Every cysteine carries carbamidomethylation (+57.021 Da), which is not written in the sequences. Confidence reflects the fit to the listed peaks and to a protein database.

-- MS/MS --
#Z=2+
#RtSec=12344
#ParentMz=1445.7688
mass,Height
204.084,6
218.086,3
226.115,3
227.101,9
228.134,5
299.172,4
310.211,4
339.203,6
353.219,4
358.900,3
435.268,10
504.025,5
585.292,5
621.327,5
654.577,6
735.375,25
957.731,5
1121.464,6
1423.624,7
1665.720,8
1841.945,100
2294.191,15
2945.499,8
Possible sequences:
1. ALVQANPELLPQLIQQIGNDNADLFR (0.60)
2. another sequence or form (0.40)
Fragment assignments: 226.115 (internal-PQ), 227.101 (internal-PE), 228.134 (internal-VQ), 339.203 (internal-LPQ), 435.268 (y3), 621.327 (y5), 735.375 (y6), 1841.945 (y16), 2294.191 (y20)

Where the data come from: Sample origin: Schistosoma mansoni. Sample conditions: material: male head; time: adult, 45 days after mouse infection; sex: male. The proteins were cleaved with trypsin.